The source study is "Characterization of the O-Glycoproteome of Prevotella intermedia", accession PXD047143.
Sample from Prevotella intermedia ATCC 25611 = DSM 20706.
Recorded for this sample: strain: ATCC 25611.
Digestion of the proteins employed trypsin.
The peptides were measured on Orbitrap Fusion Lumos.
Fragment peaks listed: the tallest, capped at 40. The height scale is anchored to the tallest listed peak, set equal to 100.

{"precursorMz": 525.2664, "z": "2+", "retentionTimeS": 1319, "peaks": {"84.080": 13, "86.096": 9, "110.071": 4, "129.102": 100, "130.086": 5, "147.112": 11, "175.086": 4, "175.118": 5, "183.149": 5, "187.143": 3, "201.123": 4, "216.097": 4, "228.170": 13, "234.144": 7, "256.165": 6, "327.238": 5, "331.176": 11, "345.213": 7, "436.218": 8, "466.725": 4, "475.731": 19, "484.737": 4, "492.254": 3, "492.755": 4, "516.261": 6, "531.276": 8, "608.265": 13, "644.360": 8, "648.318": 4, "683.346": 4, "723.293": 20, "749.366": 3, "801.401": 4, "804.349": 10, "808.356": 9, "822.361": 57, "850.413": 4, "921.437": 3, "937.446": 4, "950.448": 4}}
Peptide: VKVDGDSW(+15.99)K (likely)
Assignments: 84.080 is K-NH3 immonium, 129.102 is y1-H2O, 130.086 is y1-NH3, 147.112 is y1, 228.170 is b2, 327.238 is b3, 331.176 is y2-H2O, 436.218 is y3, 466.725 is y8-H2O^2, 475.731 is y8^2, 516.261 is prec-H2O^2, 608.265 is y5, 723.293 is y6, 804.349 is y7-H2O, 822.361 is y7, 950.448 is y8